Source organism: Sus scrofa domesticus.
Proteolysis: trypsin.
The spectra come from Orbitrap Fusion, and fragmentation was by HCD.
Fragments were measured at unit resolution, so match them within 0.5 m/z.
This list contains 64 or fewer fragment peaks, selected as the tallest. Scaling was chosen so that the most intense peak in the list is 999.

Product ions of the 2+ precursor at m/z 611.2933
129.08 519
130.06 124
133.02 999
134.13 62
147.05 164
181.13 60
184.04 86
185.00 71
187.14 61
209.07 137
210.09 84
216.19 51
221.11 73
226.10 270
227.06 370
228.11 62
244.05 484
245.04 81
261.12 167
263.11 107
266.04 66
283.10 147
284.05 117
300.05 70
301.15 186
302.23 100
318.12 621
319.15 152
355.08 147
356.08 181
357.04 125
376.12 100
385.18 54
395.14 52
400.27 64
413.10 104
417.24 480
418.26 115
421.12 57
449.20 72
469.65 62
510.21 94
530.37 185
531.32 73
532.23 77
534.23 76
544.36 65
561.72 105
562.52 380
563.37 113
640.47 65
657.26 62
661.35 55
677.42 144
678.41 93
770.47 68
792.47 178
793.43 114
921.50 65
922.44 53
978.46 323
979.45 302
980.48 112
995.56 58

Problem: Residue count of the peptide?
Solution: 11 residues long.

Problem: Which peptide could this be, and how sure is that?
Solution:
- DQGEDFLVGNK (confident)

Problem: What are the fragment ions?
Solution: 129.08 -> y1-H2O | 147.05 -> y1 | 216.19 -> a2 | 226.10 -> b2-H2O | 227.06 -> b2-NH3 | 244.05 -> b2 | 261.12 -> y2 | 283.10 -> b3-H2O | 301.15 -> b3 | 318.12 -> y3 | 400.27 -> y4-NH3 | 413.10 -> b4-NH3 | 417.24 -> y4 | 418.26 -> y4 isotope | 530.37 -> y5 | 531.32 -> y5 isotope | 677.42 -> y6 | 792.47 -> y7 | 793.43 -> y7 isotope | 921.50 -> y8 | 978.46 -> y9

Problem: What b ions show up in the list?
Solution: b2 and b3.

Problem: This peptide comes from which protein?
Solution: Glutathione S-transferase (LOC100510917, A0A8D1KF14), residues 142 to 152.

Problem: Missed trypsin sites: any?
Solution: None present.